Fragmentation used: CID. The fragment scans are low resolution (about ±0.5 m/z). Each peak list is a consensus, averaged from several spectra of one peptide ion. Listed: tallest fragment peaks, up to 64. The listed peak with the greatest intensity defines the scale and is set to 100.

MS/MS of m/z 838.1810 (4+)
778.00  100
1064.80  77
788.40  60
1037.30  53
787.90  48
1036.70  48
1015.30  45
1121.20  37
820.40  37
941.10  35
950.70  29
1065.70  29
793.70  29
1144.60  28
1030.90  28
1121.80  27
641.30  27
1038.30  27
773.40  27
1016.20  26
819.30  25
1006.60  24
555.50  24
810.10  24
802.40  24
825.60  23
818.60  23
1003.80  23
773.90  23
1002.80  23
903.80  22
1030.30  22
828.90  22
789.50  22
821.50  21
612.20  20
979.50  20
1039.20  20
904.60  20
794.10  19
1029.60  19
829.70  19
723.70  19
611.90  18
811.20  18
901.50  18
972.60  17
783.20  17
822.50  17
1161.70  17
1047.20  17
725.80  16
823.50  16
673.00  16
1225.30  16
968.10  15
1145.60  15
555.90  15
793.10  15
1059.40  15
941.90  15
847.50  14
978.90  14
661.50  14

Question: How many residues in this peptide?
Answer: Residues: 29.

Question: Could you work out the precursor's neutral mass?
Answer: The neutral mass is 3348.695 Da, from (m/z − 1.00728) × 4.

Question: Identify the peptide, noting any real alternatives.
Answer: LETADKQSVHLVENEIQASIDQIFSHLER (very high, 99%)

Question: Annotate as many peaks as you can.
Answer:
m/z 641.30: y5
m/z 788.40: y6
m/z 901.50: y7
m/z 1029.60: y8
m/z 1144.60: y9
m/z 828.90: y14++
m/z 950.70: y16++
m/z 1015.30: y17++
m/z 1064.80: y18++
m/z 1121.20: y19++
m/z 941.10: y24+++
m/z 1036.70: y27+++
m/z 972.60: b9
m/z 555.50: b10++
m/z 611.90: b11++
m/z 661.50: b12++
m/z 783.20: b14++
m/z 847.50: b15++
m/z 968.10: b17++
m/z 1003.80: b18++
m/z 1047.20: b19++
m/z 1225.30: b22++
m/z 789.50: y6 isotope
m/z 1145.60: y9 isotope

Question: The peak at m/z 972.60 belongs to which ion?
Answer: At m/z 972.60 the ion is b9, which denotes the first 9 residues (LETADKQSV), charge 1+.

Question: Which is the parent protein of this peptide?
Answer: Golgi SNAP receptor complex member 2 (Gosr2, O35165), residues 22 to 50.

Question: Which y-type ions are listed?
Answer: y5, y6, y7, y8, y9, y14, y16, y17, y18, y19, y24 and y27.

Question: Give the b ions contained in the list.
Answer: b9, b10, b11, b12, b14, b15, b17, b18, b19 and b22.